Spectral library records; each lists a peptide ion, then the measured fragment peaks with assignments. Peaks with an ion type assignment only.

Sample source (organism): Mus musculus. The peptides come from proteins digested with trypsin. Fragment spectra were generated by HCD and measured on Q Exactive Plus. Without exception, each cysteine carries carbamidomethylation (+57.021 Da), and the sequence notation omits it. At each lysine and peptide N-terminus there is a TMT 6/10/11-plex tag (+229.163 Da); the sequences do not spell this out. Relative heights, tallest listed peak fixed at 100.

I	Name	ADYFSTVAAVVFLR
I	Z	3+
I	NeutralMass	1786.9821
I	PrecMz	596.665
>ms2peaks
(120.080;100) <imm. F>,(136.075;14) <imm. Y>,(143.117;4) <internal VA-CO>,(158.092;8) <y1-NH3>,(171.112;12) <internal VA>,(175.118;28) <y1>
(230.169;14) <intact tag>,(242.149;12) <internal VAA>,(247.144;3) <internal VF>,(271.175;10) <y2-NH3>,(273.210;3) <a1>,(288.201;4) <y2>
(341.216;3) <internal VAAV>,(416.232;40) <b2>,(435.269;15) <y3>,(534.337;23) <y4>,(551.298;4) <a3>,(579.294;62) <b3>
(633.405;22) <y5>,(698.368;5) <a4>,(704.442;24) <y6>,(726.358;21) <b4>,(775.477;33) <y7>,(795.384;23) <b5-H2O>
(813.391;4) <b5>,(874.545;3) <y8>,(896.429;23) <b6-H2O>,(914.437;4) <b6>
ID confidence: 99%

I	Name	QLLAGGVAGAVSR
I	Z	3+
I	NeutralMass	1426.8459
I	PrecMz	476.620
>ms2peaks
(101.071;2) <imm. Q>,(112.087;3) <imm. R-NH3>,(115.050;2) <internal GG>,(143.117;3) <internal VA-CO>,(157.096;3) <internal GV>,(158.091;13) <y1-NH3>
(171.112;3) <internal VA>,(175.118;31) <y1>,(186.086;7) <internal AGG>,(187.107;3) <internal VS>,(200.102;16) <internal AGA>,(214.117;3) <internal GGV>
(228.133;6) <internal GVA>,(230.169;18) <intact tag>,(245.123;20) <y2-NH3>,(262.150;14) <y2>,(285.153;2) <internal AGGV>,(299.170;6) <internal LAGG>
(330.232;8) <a1>,(344.191;7) <y3-NH3>,(358.226;65) <b1>,(361.217;10) <y3>,(432.255;18) <y4>,(443.315;8) <a2>
(471.310;96) <b2>,(472.247;3) <y5-NH3>,(489.275;100) <y5>,(542.303;3) <y6-H2O>,(556.401;3) <a3>,(560.312;97) <y6>
(584.394;64) <b3>,(655.430;27) <b4>,(659.380;3) <y7>,(712.450;27) <b5>,(716.400;6) <y8>,(741.476;3) <a6>
(769.472;91) <b6>,(773.420;16) <y9>,(840.546;5) <a7>,(844.459;10) <y10>,(868.537;6) <b7>
ID confidence: 99%